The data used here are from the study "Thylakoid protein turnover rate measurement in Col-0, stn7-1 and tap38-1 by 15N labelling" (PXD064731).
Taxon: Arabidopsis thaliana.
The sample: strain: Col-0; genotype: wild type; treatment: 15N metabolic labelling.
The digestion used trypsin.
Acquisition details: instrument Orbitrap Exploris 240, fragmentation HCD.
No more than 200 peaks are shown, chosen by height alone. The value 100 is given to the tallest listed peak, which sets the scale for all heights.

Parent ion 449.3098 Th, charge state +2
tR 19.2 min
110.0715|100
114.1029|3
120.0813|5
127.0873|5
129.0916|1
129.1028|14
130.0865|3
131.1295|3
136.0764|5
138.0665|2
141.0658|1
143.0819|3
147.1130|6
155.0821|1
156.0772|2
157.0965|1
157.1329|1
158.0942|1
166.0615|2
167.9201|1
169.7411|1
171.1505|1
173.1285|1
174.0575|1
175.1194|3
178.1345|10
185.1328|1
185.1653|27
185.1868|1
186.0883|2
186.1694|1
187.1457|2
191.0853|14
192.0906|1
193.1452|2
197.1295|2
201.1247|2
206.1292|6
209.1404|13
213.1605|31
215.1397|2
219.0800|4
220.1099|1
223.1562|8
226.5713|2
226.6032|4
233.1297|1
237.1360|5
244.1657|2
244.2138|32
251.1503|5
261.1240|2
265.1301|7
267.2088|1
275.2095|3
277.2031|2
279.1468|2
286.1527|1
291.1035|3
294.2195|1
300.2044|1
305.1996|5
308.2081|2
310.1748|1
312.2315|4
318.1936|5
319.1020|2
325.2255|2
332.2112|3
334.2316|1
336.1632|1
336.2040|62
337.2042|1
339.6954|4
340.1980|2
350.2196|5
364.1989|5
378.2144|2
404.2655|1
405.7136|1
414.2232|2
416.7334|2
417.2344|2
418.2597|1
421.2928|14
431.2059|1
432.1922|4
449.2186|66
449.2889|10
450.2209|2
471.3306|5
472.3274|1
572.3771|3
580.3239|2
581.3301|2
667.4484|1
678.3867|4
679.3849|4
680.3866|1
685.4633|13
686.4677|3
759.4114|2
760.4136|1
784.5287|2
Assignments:
147.1130 → y1 +K
275.2095 → y2 +K
471.3306 → y4 +PV
572.3771 → y5 +T
685.4633 → y6 +I
784.5287 → y7 +V
213.1605 → b2 +LV
129.1028 → y1-H2O
130.0865 → y1-NH3
667.4484 → y6-H2O
334.2316 → y6-H2O^2
185.1653 → a2
186.1694 → a2 13C
686.4677 → y6 13C
Possible peptides: {"LVITPVKK": "confident"}
Modifications: none | Chemical formula: C43H80N10O10 | Mass error: -0.9 ppm | Bond coverage: 6 of 7 | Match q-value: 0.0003 | Precursor neutral mass: 896.605 Da